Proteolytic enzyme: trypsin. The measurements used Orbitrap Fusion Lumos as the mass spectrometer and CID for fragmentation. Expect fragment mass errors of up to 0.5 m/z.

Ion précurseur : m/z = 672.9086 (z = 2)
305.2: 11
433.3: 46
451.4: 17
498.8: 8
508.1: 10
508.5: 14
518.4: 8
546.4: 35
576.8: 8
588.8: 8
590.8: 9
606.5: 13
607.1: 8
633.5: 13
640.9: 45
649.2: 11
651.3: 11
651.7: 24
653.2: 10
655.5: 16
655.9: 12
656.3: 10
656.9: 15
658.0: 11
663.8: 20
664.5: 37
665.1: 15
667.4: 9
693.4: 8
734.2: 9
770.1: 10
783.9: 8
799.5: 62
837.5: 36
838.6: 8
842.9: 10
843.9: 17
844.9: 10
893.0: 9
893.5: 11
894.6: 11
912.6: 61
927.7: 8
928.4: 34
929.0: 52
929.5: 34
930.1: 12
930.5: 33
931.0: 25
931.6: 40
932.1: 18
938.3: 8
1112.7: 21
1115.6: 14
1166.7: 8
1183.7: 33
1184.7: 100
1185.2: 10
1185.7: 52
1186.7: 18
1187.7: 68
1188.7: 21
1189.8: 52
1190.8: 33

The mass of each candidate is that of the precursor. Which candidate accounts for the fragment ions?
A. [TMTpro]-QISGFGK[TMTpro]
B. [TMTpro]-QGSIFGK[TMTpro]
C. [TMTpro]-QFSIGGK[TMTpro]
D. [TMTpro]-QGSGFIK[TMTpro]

Which one? A, [TMTpro]-QISGFGK[TMTpro]. Matches (b and y ions) = 10 for A, 7 for B, 7 for C and 4 for D.

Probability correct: 99%
Fragment ions:
- 433.3: b1
- 451.4: y1
- 508.5: y2
- 518.4: a2
- 546.4: b2
- 633.5: b3
- 655.5: y3
- 663.8: parent-H2O^2+
- 799.5: y5
- 837.5: b5
- 838.6: b5 13C
- 912.6: y6